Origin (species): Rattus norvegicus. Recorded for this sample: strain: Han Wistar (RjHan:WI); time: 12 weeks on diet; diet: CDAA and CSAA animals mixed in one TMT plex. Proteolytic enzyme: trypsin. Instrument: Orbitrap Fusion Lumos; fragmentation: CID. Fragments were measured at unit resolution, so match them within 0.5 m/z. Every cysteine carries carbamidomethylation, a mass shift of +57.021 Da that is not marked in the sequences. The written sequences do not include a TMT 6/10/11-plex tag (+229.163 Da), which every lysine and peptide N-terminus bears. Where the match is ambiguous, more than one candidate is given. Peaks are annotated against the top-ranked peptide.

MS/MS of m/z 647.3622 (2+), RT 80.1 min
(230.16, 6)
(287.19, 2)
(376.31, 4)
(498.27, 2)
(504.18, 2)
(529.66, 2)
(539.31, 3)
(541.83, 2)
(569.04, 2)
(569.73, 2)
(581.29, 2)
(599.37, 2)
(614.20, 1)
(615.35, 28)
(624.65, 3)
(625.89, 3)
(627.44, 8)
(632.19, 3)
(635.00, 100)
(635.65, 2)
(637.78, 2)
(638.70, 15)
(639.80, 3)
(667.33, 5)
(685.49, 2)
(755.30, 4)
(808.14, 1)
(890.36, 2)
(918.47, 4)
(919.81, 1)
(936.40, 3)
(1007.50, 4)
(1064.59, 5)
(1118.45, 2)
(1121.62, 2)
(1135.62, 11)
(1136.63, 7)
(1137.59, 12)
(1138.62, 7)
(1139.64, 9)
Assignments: 376.31 [y1+ +K], 539.31 [y2+ +Y], 667.33 [y3+ +Q], 1007.50 [y6+ +PNE], 504.18 [y6++], 287.19 [b1+ +G], 498.27 [b3+ +PN], 627.44 [b4+ +E], 755.30 [b5+ +Q], 918.47 [b6+ +Y], 638.70 [precursor-H2O++]
Best match: GPNEQYK [70%]
Measured neutral mass: 1292.710 Da